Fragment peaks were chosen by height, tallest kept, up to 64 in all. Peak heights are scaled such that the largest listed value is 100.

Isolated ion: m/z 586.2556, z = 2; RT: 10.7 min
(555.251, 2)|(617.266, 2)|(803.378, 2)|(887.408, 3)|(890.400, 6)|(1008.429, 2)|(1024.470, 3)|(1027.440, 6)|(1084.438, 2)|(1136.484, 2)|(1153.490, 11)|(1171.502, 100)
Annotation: {"555.251": "b6", "617.266": "y5", "803.378": "y7", "887.408": "b9", "890.400": "y8", "1024.470": "b10", "1027.440": "y9"}
Proposed sequence: SGHSSVFGQHE
Conf.: very strong, 99%
Calculated monoisotopic mass: 1170.5054 Da
Precursor error: -7.5 ppm
Explained intensity: 17%
Backbone bonds with an ion: 6 of 10
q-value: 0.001
From protein: Hornerin (HRNR, Q86YZ3)
Order taken from the database: S1-G2, S5-V6, F7-Q9

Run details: Biological source: Caenorhabditis elegans. The protease here was Glu-C.